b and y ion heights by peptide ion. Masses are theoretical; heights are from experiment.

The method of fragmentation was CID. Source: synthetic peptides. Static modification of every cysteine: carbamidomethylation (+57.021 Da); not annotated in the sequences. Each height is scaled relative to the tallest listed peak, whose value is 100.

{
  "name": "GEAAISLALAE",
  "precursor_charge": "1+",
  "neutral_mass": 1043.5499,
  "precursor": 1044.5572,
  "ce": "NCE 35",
  "mz": [442.230, 516.303, 529.262, 603.335, 642.346, 713.383, 716.419, 826.467, 897.504],
  "RelativeIntensity": [2, 2, 2, 5, 11, 39, 2, 71, 100],
  "ion": ["b5", "y5", "b6", "y6", "b7", "b8", "y7", "b9", "b10"]
}

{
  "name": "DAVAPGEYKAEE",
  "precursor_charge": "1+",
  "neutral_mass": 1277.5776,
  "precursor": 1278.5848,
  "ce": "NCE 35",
  "mz": [476.235, 639.298, 640.294, 768.341, 803.357, 825.362, 922.415, 931.452, 993.452, 1002.489, 1092.521, 1131.532, 1163.558],
  "RelativeIntensity": [5, 12, 3, 2, 7, 4, 100, 2, 35, 25, 5, 41, 26],
  "ion": ["y4", "y5", "b7", "y6", "b8", "y7", "y8", "b9", "y9", "b10", "y10", "b11", "y11"]
}

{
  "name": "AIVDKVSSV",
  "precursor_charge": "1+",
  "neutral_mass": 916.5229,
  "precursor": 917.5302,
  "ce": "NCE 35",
  "mz": [284.197, 399.224, 519.314, 527.319, 626.387, 634.341, 713.419, 733.409, 800.451],
  "RelativeIntensity": [2, 8, 9, 23, 100, 13, 39, 9, 41],
  "ion": ["b3", "b4", "y5", "b5", "b6", "y6", "b7", "y7", "b8"]
}

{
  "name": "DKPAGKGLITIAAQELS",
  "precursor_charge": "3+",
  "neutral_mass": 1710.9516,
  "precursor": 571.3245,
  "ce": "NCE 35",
  "mz": [219.134, 244.129, 440.766, 476.235, 491.290, 547.272, 583.351, 618.869, 682.898, 747.420, 798.970, 803.962],
  "RelativeIntensity": [4, 2, 4, 4, 2, 8, 6, 10, 21, 100, 2, 29],
  "ion": ["y2", "b2", "b9++", "y4", "b10++", "y5", "b12++", "b13++", "b14++", "b15++", "y16++", "b16++"]
}

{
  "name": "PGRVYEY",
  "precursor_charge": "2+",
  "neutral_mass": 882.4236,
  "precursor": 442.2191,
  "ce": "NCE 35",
  "mz": [182.081, 311.124, 351.682, 393.693, 410.251, 474.187, 573.255, 702.357, 729.357, 786.378],
  "RelativeIntensity": [40, 10, 100, 1, 15, 2, 36, 89, 2, 10],
  "ion": ["y1", "y2", "b6++", "y6++", "b4", "y3", "y4", "b6", "y5", "y6"]
}

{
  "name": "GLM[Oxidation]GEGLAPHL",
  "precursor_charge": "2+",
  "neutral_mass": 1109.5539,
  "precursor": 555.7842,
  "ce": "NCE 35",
  "mz": [269.161, 318.148, 366.214, 375.170, 437.251, 470.731, 490.237, 504.212, 527.273, 550.335, 607.356, 674.318, 736.399, 745.355, 793.420, 940.456],
  "RelativeIntensity": [24, 9, 46, 3, 90, 100, 10, 23, 15, 2, 45, 60, 6, 29, 49, 7],
  "ion": ["y2", "b3", "y3", "b4", "y4", "y9++", "b10++", "b5", "y10++", "y5", "y6", "b7", "y7", "b8", "y8", "y9"]
}

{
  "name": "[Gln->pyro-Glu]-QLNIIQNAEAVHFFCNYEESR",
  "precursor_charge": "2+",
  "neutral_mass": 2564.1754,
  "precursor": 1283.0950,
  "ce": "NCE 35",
  "mz": [391.194, 452.250, 520.236, 565.334, 683.299, 693.393, 694.788, 779.841, 797.342, 807.436, 844.362, 878.473, 879.881, 936.902, 941.949, 957.373, 1000.931, 1007.516, 1023.481, 1057.473, 1078.553, 1088.002, 1104.442, 1152.523, 1171.037, 1177.621, 1227.579, 1251.510, 1314.680, 1388.569, 1461.749, 1487.637, 1558.674, 1608.817, 1687.717, 1758.754, 1768.848, 1872.797],
  "RelativeIntensity": [2, 24, 5, 23, 7, 5, 4, 3, 8, 11, 2, 49, 41, 2, 5, 26, 2, 6, 1, 16, 7, 5, 53, 1, 3, 3, 2, 52, 18, 100, 17, 21, 23, 9, 10, 8, 1, 4],
  "ion": ["y3", "b4", "y4", "b5", "y5", "b6", "y10++", "y12++", "y6", "b7", "y13++", "b8", "y14++", "y15++", "b16++", "y7", "y16++", "b9", "b17++", "y17++", "b10", "b18++", "y8", "b19++", "y19++", "b11", "y20++", "y9", "b12", "y10", "b13", "y11", "y12", "b14", "y13", "y14", "b15", "y15"]
}

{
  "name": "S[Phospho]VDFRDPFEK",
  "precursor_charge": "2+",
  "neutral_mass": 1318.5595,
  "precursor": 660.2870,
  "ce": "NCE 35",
  "mz": [276.155, 469.740, 520.277, 527.254, 529.169, 576.788, 587.234, 635.304, 685.271, 791.405, 800.297, 938.473, 1044.419, 1173.461],
  "RelativeIntensity": [3, 37, 100, 19, 2, 20, 3, 4, 2, 2, 49, 4, 2, 4],
  "ion": ["y2", "y7++", "y4", "y8++", "b4", "y9++", "b9++", "y5", "b5", "y6", "b6", "y7", "b8", "b9"]
}

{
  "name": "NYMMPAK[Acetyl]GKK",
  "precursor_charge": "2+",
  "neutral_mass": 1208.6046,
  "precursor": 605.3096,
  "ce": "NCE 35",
  "mz": [275.208, 278.114, 332.229, 335.716, 401.236, 409.154, 466.756, 468.209, 502.335, 532.257, 540.195, 548.288, 573.372, 670.425, 801.465, 878.390, 932.506, 935.411, 1063.506],
  "RelativeIntensity": [1, 27, 4, 4, 2, 59, 25, 2, 4, 2, 10, 19, 23, 100, 66, 3, 65, 2, 7],
  "ion": ["y2", "b2", "y3", "y6++", "y7++", "b3", "y8++", "b8++", "y4", "b9++", "b4", "y9++", "y5", "y6", "y7", "b7", "y8", "b8", "b9"]
}